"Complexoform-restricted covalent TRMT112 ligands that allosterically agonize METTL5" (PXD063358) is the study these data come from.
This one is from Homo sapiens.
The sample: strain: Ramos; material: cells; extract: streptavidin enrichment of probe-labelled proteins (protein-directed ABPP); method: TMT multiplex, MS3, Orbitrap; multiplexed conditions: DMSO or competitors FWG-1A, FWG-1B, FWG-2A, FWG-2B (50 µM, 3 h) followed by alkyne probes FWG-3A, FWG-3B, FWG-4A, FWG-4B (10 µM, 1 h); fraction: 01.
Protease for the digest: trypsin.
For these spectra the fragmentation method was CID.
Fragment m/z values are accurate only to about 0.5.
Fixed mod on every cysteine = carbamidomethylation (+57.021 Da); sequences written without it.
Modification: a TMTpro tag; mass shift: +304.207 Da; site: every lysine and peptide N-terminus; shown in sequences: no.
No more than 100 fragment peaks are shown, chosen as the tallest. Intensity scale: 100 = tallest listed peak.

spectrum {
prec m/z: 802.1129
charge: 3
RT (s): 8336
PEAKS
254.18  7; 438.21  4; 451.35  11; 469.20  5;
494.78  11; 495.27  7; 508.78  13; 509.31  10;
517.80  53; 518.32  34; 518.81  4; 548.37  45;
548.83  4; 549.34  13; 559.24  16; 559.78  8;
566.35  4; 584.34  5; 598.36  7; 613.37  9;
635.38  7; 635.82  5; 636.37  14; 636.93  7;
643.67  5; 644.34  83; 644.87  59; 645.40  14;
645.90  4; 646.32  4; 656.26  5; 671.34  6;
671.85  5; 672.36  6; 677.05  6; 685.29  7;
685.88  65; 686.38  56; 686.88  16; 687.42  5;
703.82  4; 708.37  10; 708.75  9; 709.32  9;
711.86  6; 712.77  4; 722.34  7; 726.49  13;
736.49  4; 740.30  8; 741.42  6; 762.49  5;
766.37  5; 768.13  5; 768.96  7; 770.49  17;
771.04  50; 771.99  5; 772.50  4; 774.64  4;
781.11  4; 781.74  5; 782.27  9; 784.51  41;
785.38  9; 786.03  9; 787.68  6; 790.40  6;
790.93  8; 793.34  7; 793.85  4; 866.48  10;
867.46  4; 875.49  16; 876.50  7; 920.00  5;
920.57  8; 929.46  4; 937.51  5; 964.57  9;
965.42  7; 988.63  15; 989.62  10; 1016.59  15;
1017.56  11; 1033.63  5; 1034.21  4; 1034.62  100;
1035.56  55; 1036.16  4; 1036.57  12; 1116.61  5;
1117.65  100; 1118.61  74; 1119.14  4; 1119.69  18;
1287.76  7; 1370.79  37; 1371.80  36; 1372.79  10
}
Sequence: FFYLLEPGVPAGTCPK
ID confidence: 0.99
Monoisotopic mass: 2403.3158 Da
Matched intensity: 52%
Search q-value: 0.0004
Taxon: Homo sapiens
Observed mass: 2403.317 Da
Peak annotations:
- 451.35: y(1)
- 494.78: b(5)++
- 517.80: y(7)++
- 548.37: y(2)
- 636.37: b(8)++
- 644.34: y(10)++
- 685.88: b(9)++
- 708.37: y(3)
- 708.75: y(11)++
- 762.49: b(3)
- 866.48: y(5)
- 867.46: y(5) isotope
- 875.49: b(4)
- 876.50: b(4) isotope
- 920.00: b(14)-H2O++
- 937.51: y(6)
- 988.63: b(5)
- 989.62: b(5) isotope
- 1016.59: y(7)-H2O
- 1034.62: y(7)
- 1035.56: y(7) isotope
- 1116.61: y(8)-NH3
- 1117.65: b(6)
- 1118.61: b(6) isotope
- 1287.76: y(10)
- 1370.79: b(9)
- 1371.80: b(9) isotope